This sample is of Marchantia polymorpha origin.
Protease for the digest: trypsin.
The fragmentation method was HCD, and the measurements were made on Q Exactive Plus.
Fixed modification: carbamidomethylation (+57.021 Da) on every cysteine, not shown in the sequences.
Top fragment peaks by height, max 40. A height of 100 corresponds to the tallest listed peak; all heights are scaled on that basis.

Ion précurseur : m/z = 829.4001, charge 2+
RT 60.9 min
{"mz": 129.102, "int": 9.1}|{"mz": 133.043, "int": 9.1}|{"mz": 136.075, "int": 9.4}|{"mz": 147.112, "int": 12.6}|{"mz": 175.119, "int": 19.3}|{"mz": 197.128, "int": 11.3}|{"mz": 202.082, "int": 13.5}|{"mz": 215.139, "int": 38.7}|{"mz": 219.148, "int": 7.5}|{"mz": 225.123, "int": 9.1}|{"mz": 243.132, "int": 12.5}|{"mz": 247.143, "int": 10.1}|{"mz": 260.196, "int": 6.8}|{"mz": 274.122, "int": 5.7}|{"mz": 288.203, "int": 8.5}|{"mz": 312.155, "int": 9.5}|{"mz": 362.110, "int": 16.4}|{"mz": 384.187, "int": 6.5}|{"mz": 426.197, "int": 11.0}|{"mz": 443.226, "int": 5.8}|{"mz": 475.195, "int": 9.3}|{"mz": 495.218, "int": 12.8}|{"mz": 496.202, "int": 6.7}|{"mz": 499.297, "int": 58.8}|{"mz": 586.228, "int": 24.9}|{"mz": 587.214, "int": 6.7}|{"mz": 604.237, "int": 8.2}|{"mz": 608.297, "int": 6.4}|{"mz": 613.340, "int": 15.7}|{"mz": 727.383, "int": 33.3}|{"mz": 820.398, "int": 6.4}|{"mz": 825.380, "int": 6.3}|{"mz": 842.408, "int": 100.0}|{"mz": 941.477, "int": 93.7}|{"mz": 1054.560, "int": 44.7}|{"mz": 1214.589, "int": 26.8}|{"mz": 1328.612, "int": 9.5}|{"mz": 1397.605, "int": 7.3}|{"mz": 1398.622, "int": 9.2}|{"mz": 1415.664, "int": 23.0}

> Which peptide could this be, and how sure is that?
EISNCLVDNNPNLR - 99%

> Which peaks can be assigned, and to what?
y1 = 175.119, y2 = 288.203, y4 = 499.297, y5 = 613.340, y6 = 727.383, y7 = 842.408, y8 = 941.477, y9 = 1054.560, y10 = 1214.589, y12 = 1415.664, b2 = 243.132, b5 = 604.237, y7-NH3 = 825.380, b2-H2O = 225.123, b3-H2O = 312.155, b4-H2O = 426.197, b5-H2O = 586.228, b5-NH3 = 587.214, a2 = 215.139, precursor-H2O^2+ = 820.398, internal SN = 202.082, internal CL = 274.122, internal SNC = 362.110, internal ISNC = 475.195, imm C(cam) = 133.043

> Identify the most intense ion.
It is y7 at m/z 842.408: the last 7 residues (DNNPNLR), charge 1+.

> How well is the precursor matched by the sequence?
theoretical_mz=829.4018; error=-2.0 ppm.